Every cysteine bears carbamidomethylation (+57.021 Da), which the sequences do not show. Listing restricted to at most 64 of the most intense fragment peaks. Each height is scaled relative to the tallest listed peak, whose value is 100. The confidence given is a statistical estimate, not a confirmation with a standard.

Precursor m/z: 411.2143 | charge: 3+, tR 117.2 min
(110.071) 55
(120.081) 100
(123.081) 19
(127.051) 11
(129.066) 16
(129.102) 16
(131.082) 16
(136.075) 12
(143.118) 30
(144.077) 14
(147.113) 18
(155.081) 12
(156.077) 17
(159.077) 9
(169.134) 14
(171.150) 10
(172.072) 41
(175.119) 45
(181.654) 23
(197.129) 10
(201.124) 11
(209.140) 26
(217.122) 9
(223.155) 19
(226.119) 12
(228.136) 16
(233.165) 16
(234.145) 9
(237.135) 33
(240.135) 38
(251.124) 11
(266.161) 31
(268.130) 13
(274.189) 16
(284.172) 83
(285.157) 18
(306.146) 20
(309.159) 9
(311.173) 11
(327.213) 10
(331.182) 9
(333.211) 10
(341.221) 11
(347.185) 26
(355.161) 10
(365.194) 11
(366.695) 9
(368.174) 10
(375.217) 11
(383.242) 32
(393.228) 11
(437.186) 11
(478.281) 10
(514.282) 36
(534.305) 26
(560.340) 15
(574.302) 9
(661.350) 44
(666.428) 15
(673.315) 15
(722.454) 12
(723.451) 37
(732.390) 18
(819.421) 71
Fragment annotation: 147.113 -> y1 +K; 284.172 -> y2 +H; 383.242 -> y3 +V; 514.282 -> y4 +M; 661.350 -> y5 +F; 331.182 -> y5++; 732.390 -> y6 +A; 366.695 -> y6++; 819.421 -> y7 +S; 129.066 -> b2 +GA; 129.102 -> y1-H2O; 266.161 -> y2-H2O; 285.157 -> int. NGI; 306.146 -> int. SAF; 368.174 -> int. MVH; 437.186 -> int. SAFM; 110.071 -> immonium H; 120.081 -> immonium F
Possible sequences:
- GANGISAFMVHK: 99%
PTMs: none; Monoisotopic mass: 1230.6179 Da; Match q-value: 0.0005; Taxon: Mycobacterium tuberculosis; Precursor neutral mass: 1230.621 Da

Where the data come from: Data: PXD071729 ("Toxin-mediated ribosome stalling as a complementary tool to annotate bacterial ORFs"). Organism(s): Mycobacterium tuberculosis H37Rv. The sample was digested using trypsin. Data were collected on Orbitrap Eclipse.